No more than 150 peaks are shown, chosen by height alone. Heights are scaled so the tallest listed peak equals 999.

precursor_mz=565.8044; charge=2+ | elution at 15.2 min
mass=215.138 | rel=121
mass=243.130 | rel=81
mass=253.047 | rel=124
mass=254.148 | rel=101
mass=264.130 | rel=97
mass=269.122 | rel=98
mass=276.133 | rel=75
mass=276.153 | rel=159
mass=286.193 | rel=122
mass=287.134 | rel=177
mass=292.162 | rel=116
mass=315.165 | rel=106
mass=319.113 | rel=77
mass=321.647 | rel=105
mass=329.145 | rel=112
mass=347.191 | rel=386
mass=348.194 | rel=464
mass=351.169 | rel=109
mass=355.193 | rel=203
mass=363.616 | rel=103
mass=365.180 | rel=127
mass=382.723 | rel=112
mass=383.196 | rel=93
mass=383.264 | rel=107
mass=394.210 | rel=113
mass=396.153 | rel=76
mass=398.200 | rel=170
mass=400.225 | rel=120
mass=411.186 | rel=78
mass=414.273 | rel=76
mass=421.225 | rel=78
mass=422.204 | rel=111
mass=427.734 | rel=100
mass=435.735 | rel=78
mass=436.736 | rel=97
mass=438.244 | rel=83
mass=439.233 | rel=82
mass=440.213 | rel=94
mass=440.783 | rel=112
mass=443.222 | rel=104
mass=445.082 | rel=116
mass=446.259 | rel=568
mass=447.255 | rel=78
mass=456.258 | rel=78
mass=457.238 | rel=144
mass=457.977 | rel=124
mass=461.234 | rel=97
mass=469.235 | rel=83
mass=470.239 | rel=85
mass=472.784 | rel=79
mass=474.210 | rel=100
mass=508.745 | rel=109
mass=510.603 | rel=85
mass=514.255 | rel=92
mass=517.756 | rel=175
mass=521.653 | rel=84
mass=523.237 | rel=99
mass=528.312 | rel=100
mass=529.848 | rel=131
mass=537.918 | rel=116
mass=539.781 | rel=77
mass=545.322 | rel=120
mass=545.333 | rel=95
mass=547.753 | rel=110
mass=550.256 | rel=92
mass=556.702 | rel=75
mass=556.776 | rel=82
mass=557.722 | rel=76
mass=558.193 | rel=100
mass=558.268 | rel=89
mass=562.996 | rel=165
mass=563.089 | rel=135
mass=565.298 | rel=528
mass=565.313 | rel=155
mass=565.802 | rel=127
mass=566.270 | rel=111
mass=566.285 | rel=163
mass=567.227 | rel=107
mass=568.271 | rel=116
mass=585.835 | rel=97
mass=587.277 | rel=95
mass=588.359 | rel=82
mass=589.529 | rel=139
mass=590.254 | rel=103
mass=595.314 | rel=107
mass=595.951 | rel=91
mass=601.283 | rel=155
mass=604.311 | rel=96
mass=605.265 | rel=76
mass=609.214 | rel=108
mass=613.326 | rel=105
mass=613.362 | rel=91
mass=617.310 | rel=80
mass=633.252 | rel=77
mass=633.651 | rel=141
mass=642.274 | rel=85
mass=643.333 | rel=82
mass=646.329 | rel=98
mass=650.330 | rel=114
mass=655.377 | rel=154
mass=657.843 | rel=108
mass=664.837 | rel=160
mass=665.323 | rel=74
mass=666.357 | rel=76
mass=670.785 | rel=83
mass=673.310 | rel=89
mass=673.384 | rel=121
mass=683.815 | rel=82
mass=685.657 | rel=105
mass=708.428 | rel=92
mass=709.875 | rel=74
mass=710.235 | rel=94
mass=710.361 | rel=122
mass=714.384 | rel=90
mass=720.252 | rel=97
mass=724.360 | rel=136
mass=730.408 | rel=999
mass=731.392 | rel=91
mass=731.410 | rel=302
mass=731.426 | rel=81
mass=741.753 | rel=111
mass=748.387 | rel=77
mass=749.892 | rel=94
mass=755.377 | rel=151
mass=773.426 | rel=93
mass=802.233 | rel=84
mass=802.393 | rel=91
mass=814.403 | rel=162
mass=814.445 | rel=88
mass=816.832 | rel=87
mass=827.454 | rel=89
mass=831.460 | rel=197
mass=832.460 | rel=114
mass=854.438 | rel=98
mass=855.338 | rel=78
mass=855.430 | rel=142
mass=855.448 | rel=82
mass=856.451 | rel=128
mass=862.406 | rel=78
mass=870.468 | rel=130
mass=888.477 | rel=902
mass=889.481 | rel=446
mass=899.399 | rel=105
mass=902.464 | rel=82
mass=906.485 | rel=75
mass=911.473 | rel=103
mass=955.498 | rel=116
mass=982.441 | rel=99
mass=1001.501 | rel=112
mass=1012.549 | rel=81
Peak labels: 276.153: y(2) | 347.191: y(3) | 446.259: y(4) | 545.333: y(5) | 673.384: y(6) | 730.408: y(7) | 831.460: y(8) | 888.477: y(9) | 243.130: b(2) | 655.377: y(6)-H2O | 870.468: y(9)-H2O | 435.735: y(9)-H2O++ | 383.196: b(4)-H2O | 440.213: b(5)-H2O | 568.271: b(6)-H2O | 215.138: a(2) | 565.802: prec++ | 269.122: internal-TGQ-H2O | 287.134: internal-TGQ | 731.410: y(7) iso1 | 832.460: y(8) iso1 | 889.481: y(9) iso1
Interpretation: ELGTGQVVAEK (prob. 0.99)
Calculated mass: 1129.5979 Da
Precursor mass error: -3.2 ppm
Source protein: Seed biotin-containing protein SBP65 (LOC101504303, A0A1S2XET4)
Position in protein: 154-164
Organism: Cicer arietinum
Measured neutral mass: 1129.594 Da
Peptide ends: one end was not made by the enzyme

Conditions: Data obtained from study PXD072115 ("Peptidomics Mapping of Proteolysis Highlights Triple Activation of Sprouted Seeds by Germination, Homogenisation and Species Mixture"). The instrument used was timsTOF Pro.